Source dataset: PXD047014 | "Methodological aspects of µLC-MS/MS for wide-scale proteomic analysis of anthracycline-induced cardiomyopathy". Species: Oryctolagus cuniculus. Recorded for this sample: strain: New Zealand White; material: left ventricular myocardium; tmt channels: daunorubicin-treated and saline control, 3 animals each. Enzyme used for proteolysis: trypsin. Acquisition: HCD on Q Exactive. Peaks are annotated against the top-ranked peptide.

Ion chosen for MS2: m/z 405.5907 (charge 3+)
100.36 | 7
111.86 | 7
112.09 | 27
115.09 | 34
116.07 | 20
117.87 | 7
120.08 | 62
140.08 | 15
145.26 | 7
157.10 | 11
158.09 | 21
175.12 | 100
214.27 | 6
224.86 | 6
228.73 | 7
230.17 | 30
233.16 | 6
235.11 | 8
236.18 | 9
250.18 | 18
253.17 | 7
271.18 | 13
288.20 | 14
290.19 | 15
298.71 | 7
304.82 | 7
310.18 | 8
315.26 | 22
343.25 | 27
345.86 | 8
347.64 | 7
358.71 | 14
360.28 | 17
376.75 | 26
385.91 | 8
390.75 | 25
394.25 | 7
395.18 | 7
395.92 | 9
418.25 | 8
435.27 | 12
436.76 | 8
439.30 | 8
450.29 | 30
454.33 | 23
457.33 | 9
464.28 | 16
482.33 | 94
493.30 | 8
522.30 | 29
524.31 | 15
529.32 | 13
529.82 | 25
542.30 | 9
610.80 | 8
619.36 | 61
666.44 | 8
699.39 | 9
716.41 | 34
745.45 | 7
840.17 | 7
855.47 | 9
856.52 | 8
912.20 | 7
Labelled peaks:
* 175.12 = y1 +R
* 288.20 = y2 +L
* 435.27 = y3 +F
* 522.30 = y4 +S
* 619.36 = y5 +P
* 310.18 = y5++
* 716.41 = y6 +P
* 358.71 = y6++
* 436.76 = y7++ +R
* 343.25 = b1 +(tmt)-L
* 250.18 = b2++ +R
* 298.71 = b3++ +P
* 390.75 = b5++ +PS
* 464.28 = b6++ +F
* 158.09 = y1-NH3
* 271.18 = y2-NH3
* 418.25 = y3-NH3
* 699.39 = y6-NH3
* 482.33 = b2-NH3
* 290.19 = b3-NH3++
* 315.26 = a1
* 235.11 = internal SF
* 542.30 = internal PPSFL
* 112.09 = imm R-NH3
* 120.08 = imm F
* 230.17 = tag ion
Best candidate: (tmt)-LRPPSFLR - 99%
Formula: C54[13C]4H96N15[15N]O12
Precursor error: +0.4 ppm
Matched intensity: 62%
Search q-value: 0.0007
Protein's organism: Oryctolagus cuniculus
Measured neutral mass: 1213.750 Da
Residues whose order the peaks leave open: none